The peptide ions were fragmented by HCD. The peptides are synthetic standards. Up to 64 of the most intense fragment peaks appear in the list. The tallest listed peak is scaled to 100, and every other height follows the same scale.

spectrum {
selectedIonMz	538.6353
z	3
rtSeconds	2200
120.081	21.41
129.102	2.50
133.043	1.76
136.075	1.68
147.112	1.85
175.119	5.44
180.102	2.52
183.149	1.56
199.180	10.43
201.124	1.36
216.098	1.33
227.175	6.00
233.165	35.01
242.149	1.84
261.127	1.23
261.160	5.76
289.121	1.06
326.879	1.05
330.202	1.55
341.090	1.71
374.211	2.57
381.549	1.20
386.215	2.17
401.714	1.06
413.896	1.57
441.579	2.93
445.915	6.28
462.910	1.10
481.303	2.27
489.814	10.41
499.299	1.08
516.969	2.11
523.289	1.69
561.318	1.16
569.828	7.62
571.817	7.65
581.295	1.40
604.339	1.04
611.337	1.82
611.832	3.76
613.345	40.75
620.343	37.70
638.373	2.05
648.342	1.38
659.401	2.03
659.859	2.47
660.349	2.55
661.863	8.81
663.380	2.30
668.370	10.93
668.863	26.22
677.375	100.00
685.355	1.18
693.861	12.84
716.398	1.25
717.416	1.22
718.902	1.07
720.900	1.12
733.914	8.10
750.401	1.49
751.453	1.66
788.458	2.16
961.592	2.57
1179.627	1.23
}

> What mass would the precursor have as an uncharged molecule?
It comes to 1612.884 Da, via (m/z − 1.00728) × 3.

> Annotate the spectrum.
175.119 y(1) +R | 386.215 y(3) +PN | 499.299 y(4) +I | 489.814 y(8)++ | 569.828 y(9)++ +C[Carbamidomethyl] | 613.345 y(10)++ +S | 677.375 y(11)++ +Q | 733.914 y(12)++ +I | 261.160 b(2) +FI | 663.380 b(11)++ | 638.373 y(5)-NH3 | 751.453 y(6)-NH3 | 961.592 y(8)-NH3 | 481.303 y(8)-NH3++ | 561.318 y(9)-NH3++ | 604.339 y(10)-H2O++ | 668.370 y(11)-H2O++ | 668.863 y(11)-NH3++ | 233.165 a(2) | 199.180 int. II-CO | 216.098 int. QS | 227.175 int. II | 242.149 int. IQ | 120.081 imm. F | 133.043 imm. C(cam)

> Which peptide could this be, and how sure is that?
FIQSC[Carbamidomethyl]PIIRIPNR
Probability: 0.99

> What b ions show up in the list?
b2 and b11.

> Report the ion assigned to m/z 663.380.
That peak, m/z 663.380, is b(11)++: the first 11 residues (FIQSCPIIRIP), charge 2+.

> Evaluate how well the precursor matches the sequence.
From the calculated m/z, 538.6363, an error of -1.9 ppm follows.